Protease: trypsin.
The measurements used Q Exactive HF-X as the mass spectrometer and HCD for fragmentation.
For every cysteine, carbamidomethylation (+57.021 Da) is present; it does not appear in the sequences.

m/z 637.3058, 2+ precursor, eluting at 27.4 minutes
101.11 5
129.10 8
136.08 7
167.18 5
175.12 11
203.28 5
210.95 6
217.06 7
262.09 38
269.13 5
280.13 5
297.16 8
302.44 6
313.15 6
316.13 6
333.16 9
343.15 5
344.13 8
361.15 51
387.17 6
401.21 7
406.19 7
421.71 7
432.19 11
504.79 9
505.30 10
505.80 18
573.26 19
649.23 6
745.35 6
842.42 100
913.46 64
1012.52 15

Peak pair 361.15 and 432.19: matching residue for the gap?
That is a gap of 71.04, so it matches alanine (A) (residue mass 71.04).

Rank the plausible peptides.
M(+15.99)NVAPACLPER
Confidence in the match: 0.99
Also possible: nothing close

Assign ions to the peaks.
y1 = 175.12, y3 = 401.21, y6 = 745.35, y7 = 842.42, y7^2+ = 421.71, y8 = 913.46, y9 = 1012.52, b2 = 262.09, b3 = 361.15, b4 = 432.19, b3-CH4SO = 297.16, b3-H2O = 343.15, b3-NH3 = 344.13, a3 = 333.16

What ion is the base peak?
Peak m/z 842.42 -> y7: the last 7 residues (PACLPER), charge 1+.

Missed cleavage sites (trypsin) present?
Missed cleavages: none.

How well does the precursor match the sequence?
The calculated m/z is 637.3050, so the error is +1.2 ppm.

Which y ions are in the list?
y1, y3, y6, y7, y8 and y9.